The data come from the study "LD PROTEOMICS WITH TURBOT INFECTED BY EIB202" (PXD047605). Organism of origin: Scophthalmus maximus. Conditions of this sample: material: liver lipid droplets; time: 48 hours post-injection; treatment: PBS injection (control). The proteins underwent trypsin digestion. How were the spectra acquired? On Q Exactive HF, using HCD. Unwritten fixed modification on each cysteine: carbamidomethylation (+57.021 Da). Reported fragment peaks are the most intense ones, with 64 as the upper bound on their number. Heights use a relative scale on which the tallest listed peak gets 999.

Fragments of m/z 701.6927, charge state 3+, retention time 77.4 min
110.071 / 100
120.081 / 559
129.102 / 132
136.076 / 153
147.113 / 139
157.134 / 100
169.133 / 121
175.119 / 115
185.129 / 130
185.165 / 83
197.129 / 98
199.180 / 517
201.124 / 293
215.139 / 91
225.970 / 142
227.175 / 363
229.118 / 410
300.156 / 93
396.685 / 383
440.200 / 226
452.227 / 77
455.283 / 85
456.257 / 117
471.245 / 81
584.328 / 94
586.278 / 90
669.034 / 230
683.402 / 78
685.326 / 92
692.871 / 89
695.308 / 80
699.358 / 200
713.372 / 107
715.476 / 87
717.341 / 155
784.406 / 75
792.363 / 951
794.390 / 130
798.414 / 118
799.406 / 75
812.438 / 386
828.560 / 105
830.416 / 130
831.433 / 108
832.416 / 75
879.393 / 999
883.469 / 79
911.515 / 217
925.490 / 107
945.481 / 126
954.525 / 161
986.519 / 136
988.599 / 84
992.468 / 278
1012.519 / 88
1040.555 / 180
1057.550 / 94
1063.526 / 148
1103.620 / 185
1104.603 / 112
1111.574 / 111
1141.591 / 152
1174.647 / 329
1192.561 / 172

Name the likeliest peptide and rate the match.
VEVEELLVEAISPQDYNR [secure]

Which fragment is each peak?
y1 (175.12); y3 (452.23); y5 (695.31); y6 (792.36); y6++ (396.69); y7 (879.39); y7++ (440.20); y8 (992.47); y9 (1063.53); y10 (1192.56); b2 (229.12); b5 (586.28); b6 (699.36); b7 (812.44); b8 (911.52); b9 (1040.56); b10 (1111.57); a2 (201.12); internal AI-CO (157.13); internal AI (185.13); internal LL-CO (199.18); internal LL (227.18); internal VEA (300.16); internal ELLV (455.28); internal VEEL (471.25); immonium Y (136.08)